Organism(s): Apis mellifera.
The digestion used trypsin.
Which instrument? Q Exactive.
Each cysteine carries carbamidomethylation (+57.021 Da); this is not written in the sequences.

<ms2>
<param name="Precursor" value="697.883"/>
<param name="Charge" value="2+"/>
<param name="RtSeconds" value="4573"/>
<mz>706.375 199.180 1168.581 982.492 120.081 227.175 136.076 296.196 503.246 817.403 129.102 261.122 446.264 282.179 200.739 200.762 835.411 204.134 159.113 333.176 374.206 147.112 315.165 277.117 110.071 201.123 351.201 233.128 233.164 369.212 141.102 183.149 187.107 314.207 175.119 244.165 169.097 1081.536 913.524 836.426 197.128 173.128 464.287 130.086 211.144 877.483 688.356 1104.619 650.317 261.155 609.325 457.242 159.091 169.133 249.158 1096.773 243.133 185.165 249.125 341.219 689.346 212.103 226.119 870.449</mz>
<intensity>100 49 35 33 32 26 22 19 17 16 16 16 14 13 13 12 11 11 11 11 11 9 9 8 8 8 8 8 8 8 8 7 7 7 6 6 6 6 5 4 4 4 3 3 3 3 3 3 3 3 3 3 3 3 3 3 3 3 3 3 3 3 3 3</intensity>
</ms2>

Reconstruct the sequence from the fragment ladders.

The precursor has m/z 697.883 and charge 2+, which gives a neutral mass of 1393.751 Da.

The y-ion series, read from the C-terminus, with a start of 19.018 (water plus a proton):
y1 147.112: +128.094 = K
y2 204.134: +57.022 = G
y3 333.176: +129.042 = E
y4 446.264: +113.088 = L/I
y5 609.325: +163.061 = Y
y6 706.375: +97.050 = P
y7 835.411: +129.036 = E
y8 982.492: +147.081 = F
y(n) 1168.581: +186.089 = a gap that could be W, or S + V
Last y -> MH+ (whole peptide): 226.18 = perhaps L/I + L/I

Start at 1.007 (a proton) and follow the b series from the N-terminus:
b2 227.175: +226.168 = perhaps L/I + L/I
b3 314.207: +87.032 = S

The complement of y 982.492 lies 99.07 from b 314.207: V

What the steps support is [gap 226.168]SVFEPYLEGK; they leave the rest open. L stands for leucine or isoleucine, which have the same mass.

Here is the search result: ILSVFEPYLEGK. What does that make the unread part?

IL accounts for the 226.168 gap (calc. 226.168).
Total: 1393.749 Da calculated, 1393.751 Da from the precursor.

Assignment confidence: 99%
Fragment assignments: y(1) at 147.11 | y(2) at 204.13 | y(3) at 333.18 | y(4) at 446.26 | y(5) at 609.33 | y(6) at 706.38 | y(7) at 835.41 | y(8) at 982.49 | y(9) at 1081.54 | y(10) at 1168.58 | b(2) at 227.18 | b(3) at 314.21 | y(1)-H2O at 129.10 | y(1)-NH3 at 130.09 | y(2)-NH3 at 187.11 | y(3)-H2O at 315.17 | y(6)-H2O at 688.36 | y(6)-NH3 at 689.35 | y(7)-H2O at 817.40 | b(3)-H2O at 296.20 | a(2) at 199.18 | LS-CO internal at 173.13 | LS internal at 201.12 | PY-CO internal at 233.13 | LE internal at 243.13 | FE-CO internal at 249.13 | PY internal at 261.12 | FE internal at 277.12 | PYL internal at 374.21 | EPYL internal at 503.25 | imm(F) at 120.08 | imm(Y) at 136.08